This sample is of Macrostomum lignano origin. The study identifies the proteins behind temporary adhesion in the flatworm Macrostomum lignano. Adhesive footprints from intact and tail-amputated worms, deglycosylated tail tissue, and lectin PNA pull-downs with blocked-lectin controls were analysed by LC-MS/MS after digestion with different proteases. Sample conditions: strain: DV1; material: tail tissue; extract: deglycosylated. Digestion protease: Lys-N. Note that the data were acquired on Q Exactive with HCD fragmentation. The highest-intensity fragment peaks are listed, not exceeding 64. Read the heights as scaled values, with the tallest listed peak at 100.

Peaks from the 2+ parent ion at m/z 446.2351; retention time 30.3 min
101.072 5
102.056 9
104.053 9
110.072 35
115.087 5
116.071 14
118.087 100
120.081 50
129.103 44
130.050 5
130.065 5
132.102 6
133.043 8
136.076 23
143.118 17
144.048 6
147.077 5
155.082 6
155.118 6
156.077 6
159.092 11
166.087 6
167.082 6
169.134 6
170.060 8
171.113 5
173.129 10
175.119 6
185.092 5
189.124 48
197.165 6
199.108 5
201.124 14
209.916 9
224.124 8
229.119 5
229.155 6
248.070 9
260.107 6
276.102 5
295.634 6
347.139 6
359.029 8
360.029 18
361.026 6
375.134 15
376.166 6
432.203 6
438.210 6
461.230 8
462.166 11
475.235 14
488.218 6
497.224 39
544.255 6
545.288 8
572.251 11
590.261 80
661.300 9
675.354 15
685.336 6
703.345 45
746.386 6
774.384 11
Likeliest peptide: KSC[Carbamidomethyl]VDIAV
Confidence: confident, 99%
Mods: carbamidomethylation on C3
Formula: C37H66N10O13S
Calculated mass: 890.4532 Da
Share of listed intensity explained: 46%
Backbone bonds with an ion: 5 of 7
Observed mass: 890.456 Da
Order taken from the database: K1-C3
Fragment matches:
118.09 → y1
133.04 → C(cam) immonium
171.11 → y2-18
189.12 → y2
199.11 → b2-17
229.12 → b4-18^2
295.63 → b5^2
347.14 → internal-SC[Carbamidomethyl]V
375.13 → internal-C[Carbamidomethyl]VD
376.17 → b3
462.17 → internal-SC[Carbamidomethyl]VD
475.24 → b4
488.22 → internal-C[Carbamidomethyl]VDI
572.25 → b5-18
590.26 → b5
675.35 → a6
685.34 → b6-18
703.35 → b6
746.39 → a7
774.38 → b7